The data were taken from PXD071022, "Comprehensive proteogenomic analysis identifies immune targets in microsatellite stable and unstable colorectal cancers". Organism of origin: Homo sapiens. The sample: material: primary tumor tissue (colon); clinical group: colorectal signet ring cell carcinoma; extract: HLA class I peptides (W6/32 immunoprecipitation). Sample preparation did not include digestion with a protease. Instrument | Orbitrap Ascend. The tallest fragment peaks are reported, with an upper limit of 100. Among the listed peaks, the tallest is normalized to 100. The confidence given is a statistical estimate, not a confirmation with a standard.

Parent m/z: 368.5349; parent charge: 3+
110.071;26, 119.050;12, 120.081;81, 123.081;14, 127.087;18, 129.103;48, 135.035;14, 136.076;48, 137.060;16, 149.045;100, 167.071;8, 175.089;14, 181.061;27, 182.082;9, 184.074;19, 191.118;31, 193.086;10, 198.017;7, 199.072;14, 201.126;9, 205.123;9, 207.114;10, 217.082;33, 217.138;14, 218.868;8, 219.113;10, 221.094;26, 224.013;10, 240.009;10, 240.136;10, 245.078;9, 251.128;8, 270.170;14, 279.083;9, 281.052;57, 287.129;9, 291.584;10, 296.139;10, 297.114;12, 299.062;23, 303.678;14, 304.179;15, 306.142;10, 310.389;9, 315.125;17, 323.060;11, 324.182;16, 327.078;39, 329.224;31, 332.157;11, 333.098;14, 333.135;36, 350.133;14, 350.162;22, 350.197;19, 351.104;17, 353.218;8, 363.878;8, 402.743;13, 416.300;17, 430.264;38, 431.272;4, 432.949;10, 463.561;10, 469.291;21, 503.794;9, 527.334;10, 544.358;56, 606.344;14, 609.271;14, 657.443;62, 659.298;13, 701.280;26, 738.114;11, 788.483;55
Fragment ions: 217.082 [a2], 245.078 [b2], 329.224 [y5²⁺], 416.300 [y3], 430.264 [y7²⁺], 527.334 [y4-NH3], 544.358 [y4], 657.443 [y5], 788.483 [y6]
Assignment: DEAMLQKRI 0.99
Chemical formula: C46H82N14O15S
Precursor mass error: +2.2 ppm
Bonds covered: 5 of 8
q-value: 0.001
Measured neutral mass: 1102.583 Da
Order taken from the database: D1-E2, K7-I9